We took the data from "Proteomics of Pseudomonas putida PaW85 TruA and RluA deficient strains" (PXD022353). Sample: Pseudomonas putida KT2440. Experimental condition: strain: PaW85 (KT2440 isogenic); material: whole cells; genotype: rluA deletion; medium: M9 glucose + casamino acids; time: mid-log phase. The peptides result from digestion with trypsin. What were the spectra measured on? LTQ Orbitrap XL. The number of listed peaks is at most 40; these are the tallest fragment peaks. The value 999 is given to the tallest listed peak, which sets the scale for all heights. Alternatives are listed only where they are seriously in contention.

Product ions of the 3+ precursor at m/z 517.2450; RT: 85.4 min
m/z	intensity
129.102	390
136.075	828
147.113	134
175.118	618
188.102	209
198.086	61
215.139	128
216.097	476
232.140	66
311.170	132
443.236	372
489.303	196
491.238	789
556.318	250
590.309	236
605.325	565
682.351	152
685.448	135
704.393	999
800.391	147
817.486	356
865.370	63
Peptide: RAQSLEDC[+57.0215]VNMAR, probability 99%
Molecular formula: C60H104N22O22S2
Precursor mass error: -0.3 ppm
Bonds covered: 7 of 12
Protein: Pyridoxal kinase PdxY (pdxY, Q88C26)
Location: 159-171
Species: Pseudomonas putida
Fragment matches:
175.12,y1
491.24,y4
590.31,y5
865.37,y7
443.24,b4
556.32,b5
800.39,b7